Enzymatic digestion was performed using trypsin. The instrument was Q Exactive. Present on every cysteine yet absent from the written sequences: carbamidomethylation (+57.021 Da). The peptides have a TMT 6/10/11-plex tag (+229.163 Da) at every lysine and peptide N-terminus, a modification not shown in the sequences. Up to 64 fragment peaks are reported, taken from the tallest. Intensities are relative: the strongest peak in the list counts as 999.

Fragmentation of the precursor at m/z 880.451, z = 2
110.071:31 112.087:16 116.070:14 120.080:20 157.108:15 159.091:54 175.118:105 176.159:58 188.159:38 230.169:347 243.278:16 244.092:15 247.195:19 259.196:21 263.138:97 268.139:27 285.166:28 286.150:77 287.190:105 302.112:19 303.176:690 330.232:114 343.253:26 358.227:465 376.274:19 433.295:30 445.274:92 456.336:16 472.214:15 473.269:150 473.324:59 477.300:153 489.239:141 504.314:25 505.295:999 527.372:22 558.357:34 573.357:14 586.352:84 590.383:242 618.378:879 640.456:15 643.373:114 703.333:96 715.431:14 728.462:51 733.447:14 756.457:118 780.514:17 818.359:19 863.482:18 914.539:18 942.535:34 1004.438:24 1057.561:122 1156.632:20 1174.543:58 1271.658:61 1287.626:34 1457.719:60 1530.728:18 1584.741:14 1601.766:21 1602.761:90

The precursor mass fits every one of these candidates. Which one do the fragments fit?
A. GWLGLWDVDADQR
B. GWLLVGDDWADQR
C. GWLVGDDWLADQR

Chosen: A (GWLGLWDVDADQR). In terms of matched b and y ions, the counts are 18 for A, 10 for B and 10 for C.

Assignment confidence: firm
Fragment annotation:
mz,ion
175.118,y1+
303.176,y2+
489.239,y4+
703.333,y6+
818.359,y7+
1004.438,y8+
1174.543,y10+
1287.626,y11+
287.190,b1+
473.269,b2+
586.352,b3+
643.373,b4+
756.457,b5+
942.535,b6+
1057.561,b7+
1156.632,b8+
1271.658,b9+
1457.719,b11+
157.108,y1-H2O+
285.166,y2-H2O+
286.150,y2-NH3+
472.214,y4-NH3+
259.196,a1+
445.274,a2+
558.357,a3+
728.462,a5+
914.539,a6+
112.087,immonium R-NH3
159.091,immonium W
230.169,intact tag